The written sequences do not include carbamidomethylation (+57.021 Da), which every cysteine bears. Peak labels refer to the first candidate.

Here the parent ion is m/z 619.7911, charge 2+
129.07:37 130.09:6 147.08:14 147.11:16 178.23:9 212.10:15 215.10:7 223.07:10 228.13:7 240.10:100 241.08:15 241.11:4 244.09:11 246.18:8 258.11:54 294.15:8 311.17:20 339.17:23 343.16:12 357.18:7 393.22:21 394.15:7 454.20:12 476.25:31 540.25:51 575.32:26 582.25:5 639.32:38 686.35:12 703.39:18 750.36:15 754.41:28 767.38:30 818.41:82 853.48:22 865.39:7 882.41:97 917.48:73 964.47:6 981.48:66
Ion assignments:
* 147.11 = y(1)
* 246.18 = y(2)
* 393.22 = y(3)
* 540.25 = y(4)
* 639.32 = y(5)
* 767.38 = y(6)
* 882.41 = y(7)
* 981.48 = y(8)
* 258.11 = b(2)
* 357.18 = b(3)
* 130.09 = y(1)-NH3
* 476.25 = y(4)-CH4SO
* 575.32 = y(5)-CH4SO
* 703.39 = y(6)-CH4SO
* 750.36 = y(6)-NH3
* 818.41 = y(7)-CH4SO
* 865.39 = y(7)-NH3
* 917.48 = y(8)-CH4SO
* 240.10 = b(2)-H2O
* 241.08 = b(2)-NH3
* 339.17 = b(3)-H2O
* 454.20 = b(4)-H2O
* 582.25 = b(5)-H2O
* 215.10 = internal VD
* 228.13 = internal QV
* 244.09 = internal DQ
* 343.16 = internal QVD
* 394.15 = internal VM(ox)M(ox)
Top hit: EQVDQVM(ox)M(ox)VK (confidence 99%)
Formula: C50H87N13O19S2 | Calculated mass: 1237.5683 Da | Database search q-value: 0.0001 | Protein: Lon protease homolog, mitochondrial (LOC113493795, A0A7E5VH18) | Organism: Trichoplusia ni

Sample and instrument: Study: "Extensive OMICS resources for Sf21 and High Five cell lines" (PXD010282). Species listed for the study: Spodoptera frugiperda and Trichoplusia ni. Recorded for this sample: strain: High Five; material: cells; extract: tryptic peptides, high pH reversed-phase prefractionated; method: MaxQuant Andromeda peak list, HCD FTMS. Digest: trypsin. Processing: isotope clusters collapsed and converted to charge 1; other peaks left as measured.